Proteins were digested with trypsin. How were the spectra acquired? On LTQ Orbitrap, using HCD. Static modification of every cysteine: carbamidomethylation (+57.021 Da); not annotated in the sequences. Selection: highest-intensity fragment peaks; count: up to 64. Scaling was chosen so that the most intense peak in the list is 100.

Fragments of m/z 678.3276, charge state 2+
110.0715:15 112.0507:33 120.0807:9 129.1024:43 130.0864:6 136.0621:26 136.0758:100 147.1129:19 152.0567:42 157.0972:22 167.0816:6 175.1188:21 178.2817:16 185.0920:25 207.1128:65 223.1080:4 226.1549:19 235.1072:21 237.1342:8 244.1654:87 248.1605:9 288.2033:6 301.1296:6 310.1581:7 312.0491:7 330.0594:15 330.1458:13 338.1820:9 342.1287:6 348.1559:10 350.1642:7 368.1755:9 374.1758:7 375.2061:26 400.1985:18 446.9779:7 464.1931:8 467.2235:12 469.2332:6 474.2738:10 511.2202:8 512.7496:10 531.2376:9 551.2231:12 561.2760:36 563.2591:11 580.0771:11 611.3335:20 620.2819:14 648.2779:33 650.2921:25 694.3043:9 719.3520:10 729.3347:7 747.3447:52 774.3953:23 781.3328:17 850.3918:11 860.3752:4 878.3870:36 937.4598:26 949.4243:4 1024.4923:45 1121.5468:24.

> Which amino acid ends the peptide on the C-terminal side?
It is lysine (K).

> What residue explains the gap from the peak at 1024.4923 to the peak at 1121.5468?
That is a gap of 97.0545, so it matches proline (P) (residue mass 97.0528).

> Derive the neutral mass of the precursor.
The value is 1354.641 Da, the product of (m/z − 1.00728) and 2.

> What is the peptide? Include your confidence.
YAPSYYHVMPK
Match probability: 0.99

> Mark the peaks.
147.1129 y1 | 244.1654 y2 | 375.2061 y3 | 474.2738 y4 | 611.3335 y5 | 774.3953 y6 | 937.4598 y7 | 469.2332 y7++ | 1024.4923 y8 | 512.7496 y8++ | 1121.5468 y9 | 561.2760 y9++ | 235.1072 b2 | 129.1024 y1-H2O | 130.0864 y1-NH3 | 226.1549 y2-H2O | 207.1128 a2 | 157.0972 PS-CO internal | 167.0816 PS-H2O internal | 185.0920 PS internal | 237.1342 HV internal | 301.1296 YH internal | 330.1458 PSY-H2O internal | 348.1559 PSY internal | 368.1755 HVM internal | 400.1985 YHV internal | 464.1931 YYH internal | 511.2202 PSYY internal | 531.2376 YHVM internal | 551.2231 SYYH internal | 563.2591 YYHV internal | 648.2779 PSYYH internal | 747.3447 PSYYHV internal | 110.0715 imm H | 136.0758 imm Y

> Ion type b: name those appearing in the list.
b2.

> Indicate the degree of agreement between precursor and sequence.
Theoretical m/z = 678.3263, thus error = +2.0 ppm.

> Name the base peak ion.
Peak m/z 136.0758 -> imm Y: the immonium ion of tyrosine.

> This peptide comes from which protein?
ATPase family AAA domain-containing protein 2 (Atad2, Q8CDM1), residues 767 to 777.